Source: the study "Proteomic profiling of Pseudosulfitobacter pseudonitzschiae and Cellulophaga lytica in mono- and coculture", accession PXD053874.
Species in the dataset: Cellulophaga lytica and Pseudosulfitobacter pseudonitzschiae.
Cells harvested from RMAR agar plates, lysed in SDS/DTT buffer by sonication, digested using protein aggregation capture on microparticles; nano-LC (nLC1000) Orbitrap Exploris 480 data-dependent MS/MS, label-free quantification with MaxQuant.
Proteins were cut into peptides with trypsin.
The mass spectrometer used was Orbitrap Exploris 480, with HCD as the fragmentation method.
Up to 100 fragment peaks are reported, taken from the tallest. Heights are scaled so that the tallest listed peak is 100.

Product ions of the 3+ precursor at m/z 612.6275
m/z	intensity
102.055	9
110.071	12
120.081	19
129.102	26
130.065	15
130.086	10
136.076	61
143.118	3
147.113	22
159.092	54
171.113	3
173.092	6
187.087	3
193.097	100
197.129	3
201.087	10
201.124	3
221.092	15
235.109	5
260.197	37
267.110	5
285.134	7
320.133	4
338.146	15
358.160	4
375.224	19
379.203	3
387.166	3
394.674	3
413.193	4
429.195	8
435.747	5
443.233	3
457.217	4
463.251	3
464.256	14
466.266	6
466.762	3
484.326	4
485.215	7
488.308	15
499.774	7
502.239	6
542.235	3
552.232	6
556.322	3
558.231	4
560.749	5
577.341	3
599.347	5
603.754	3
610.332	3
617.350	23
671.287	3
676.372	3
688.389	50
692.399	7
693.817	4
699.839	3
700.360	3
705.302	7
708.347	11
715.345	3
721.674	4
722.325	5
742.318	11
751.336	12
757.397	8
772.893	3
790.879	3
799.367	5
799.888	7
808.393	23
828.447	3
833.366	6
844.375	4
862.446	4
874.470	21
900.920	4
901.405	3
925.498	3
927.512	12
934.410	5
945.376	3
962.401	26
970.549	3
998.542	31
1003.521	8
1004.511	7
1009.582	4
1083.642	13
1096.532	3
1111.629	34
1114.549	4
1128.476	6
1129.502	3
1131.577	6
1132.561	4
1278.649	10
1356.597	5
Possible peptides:
1. GYAEHFQEWAEIDLK (confidence 99%)
PTMs: none | Formula: C85H118N20O26 | Monoisotopic mass: 1834.8526 Da | Intensity explained: 69% | Cleavages seen: 12 of 14 | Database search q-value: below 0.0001 | Protein: Beta-galactosidase (Celly_0405, F0RIB4) | Position in protein: 394-408 | Order not shown by the fragments: G1-Y2, A3-E4
Peak identities:
y1	147.11
y2	260.20
y3	375.22
y4	488.31
y5	617.35
y6	688.39
y7	874.47
y8	1003.52
y9	1131.58
y10	1278.65
y11²⁺	708.35
y13²⁺	808.39
b2	221.09
b5	558.23
b6	705.30
b7	833.37
b8	962.40
y1-H2O	129.10
y1-NH3	130.09
y5-H2O	599.35
y9-NH3	1114.55
y11-NH3²⁺	699.84
y13-NH3²⁺	799.89
b8-NH3	945.38
b12-H2O²⁺	722.33
a2	193.10
a8	934.41
int(AE-CO)	173.09
int(AE)	201.09
int(YA)	235.11
int(EH)	267.11
int(HF)	285.13
int(AEH-H2O)	320.13
int(AEH)	338.15
int(EID)	358.16
int(EWA)	387.17
int(HFQ)	413.19
int(AEID)	429.20
int(AEHF)	485.22
int(EHFQ)	542.24
immonium E	102.06
immonium H	110.07
immonium F	120.08
immonium Y	136.08
immonium W	159.09